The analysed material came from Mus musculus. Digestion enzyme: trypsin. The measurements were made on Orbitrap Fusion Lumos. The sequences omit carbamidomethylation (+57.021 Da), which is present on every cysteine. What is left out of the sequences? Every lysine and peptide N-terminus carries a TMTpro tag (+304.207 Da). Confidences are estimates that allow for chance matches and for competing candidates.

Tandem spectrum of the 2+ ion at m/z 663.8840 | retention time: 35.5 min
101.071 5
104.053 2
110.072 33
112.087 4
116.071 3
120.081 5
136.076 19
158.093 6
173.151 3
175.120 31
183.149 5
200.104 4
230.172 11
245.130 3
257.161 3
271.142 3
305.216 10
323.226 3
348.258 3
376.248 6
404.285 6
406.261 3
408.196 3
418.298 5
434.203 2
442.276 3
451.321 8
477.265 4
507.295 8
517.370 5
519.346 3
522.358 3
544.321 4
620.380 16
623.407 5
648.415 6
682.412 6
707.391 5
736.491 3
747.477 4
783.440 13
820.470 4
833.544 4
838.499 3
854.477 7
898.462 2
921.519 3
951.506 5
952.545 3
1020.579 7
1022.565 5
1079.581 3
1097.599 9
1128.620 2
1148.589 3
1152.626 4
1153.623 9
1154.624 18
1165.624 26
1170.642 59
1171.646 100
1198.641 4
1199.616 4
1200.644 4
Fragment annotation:
101.071 imm Q
104.053 imm M
112.087 imm R-NH3
136.076 imm Y
158.093 y1-NH3
175.120 y1
257.161 y2-NH3
271.142 internal-AQA
305.216 cleaved tag
348.258 a1
376.248 b1
408.196 internal-MLY
434.203 internal-YAQA
507.295 b2
544.321 y5
620.380 b3
707.391 y6
783.440 b4
820.470 y7
854.477 b5
951.506 y8
1152.626 b8
Match: AMLYAQAVR [99%]
PTMs: only the fixed ones | Elemental formula: C53[13C]7H100N14[15N]2O15S | Precursor error: +6.3 ppm | Bond coverage: 6 of 8 | Source protein: SURP and G-patch domain-containing protein 2 (Sugp2, Q8CH09) | Neutral mass: 1325.753 Da | Residues the ladder does not order: Q6-V8
Probable second peptide in the scan: VIMVTGDHPITAK, charge 3, m/z 664.06; its peaks: y1 451.321, b2 517.370, y2 522.358, y3 623.407, y4 736.491, b4 747.477, y5 833.544, b7 1020.579